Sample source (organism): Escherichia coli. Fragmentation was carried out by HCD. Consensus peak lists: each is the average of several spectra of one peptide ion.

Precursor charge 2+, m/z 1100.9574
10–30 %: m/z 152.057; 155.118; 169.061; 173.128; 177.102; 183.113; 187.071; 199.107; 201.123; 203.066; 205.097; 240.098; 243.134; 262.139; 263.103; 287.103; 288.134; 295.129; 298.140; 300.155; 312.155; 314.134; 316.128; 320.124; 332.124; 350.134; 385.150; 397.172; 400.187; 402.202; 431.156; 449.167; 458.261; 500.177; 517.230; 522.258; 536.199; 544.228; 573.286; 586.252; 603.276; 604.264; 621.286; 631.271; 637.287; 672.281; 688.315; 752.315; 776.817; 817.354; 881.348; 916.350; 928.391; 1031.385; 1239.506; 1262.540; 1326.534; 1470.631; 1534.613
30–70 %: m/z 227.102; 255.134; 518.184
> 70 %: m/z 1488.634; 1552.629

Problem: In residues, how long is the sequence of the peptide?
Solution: 19 residues in total.

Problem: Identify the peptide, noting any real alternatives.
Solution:
1. EGFDSLPESTEQEDDM(+15.99)LDK	almost certain

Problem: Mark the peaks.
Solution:
m/z 262.139: y2 +DK
m/z 522.258: y4 +M(+15.99)L
m/z 637.287: y5 +D
m/z 752.315: y6 +D
m/z 881.348: y7 +E
m/z 1239.506: y10 +TEQ
m/z 1326.534: y11 +S
m/z 1552.629: y13 +PE
m/z 776.817: y13++
m/z 187.071: b2 +EG
m/z 449.167: b4 +FD
m/z 536.199: b5 +S
m/z 458.261: y4-CH4SO
m/z 573.286: y5-CH4SO
m/z 688.315: y6-CH4SO
m/z 817.354: y7-CH4SO
m/z 1262.540: y11-CH4SO
m/z 1488.634: y13-CH4SO
m/z 1534.613: y13-H2O
m/z 169.061: b2-H2O
m/z 316.128: b3-H2O
m/z 431.156: b4-H2O
m/z 518.184: b5-H2O
m/z 631.271: b6-H2O
m/z 314.134: PES internal
m/z 320.124: GFD internal
m/z 332.124: FDS-H2O internal
m/z 350.134: FDS internal
m/z 544.228: PESTE internal
m/z 672.281: PESTEQ internal

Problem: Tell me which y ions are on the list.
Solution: y2, y4, y5, y6, y7, y10, y11 and y13.